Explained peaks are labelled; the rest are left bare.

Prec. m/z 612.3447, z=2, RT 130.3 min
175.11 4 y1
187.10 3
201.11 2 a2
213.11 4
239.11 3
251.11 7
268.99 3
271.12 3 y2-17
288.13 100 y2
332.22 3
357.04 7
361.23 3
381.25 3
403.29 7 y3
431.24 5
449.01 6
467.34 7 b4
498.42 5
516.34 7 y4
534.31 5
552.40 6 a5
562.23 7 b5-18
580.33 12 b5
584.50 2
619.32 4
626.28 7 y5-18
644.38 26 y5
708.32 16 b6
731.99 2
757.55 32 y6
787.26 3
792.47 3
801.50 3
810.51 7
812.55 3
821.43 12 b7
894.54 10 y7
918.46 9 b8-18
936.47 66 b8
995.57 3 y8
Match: DLTHLQLDLR - 99%
Mods: none; Calculated mass: 1222.6670 Da; Mass error: +6.4 ppm; Explained intensity: 80%; Bond coverage: 8 of 9

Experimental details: The sample was obtained from Leishmania donovani. Conditions of this sample: strain: HU3; material: promastigote cells; time: mid-logarithmic growth phase; medium: RPMI with 10% fetal bovine serum and hemin. The sample was digested using trypsin. Instrument used: LTQ Orbitrap Velos. The fragment scans are low resolution (about ±0.5 m/z).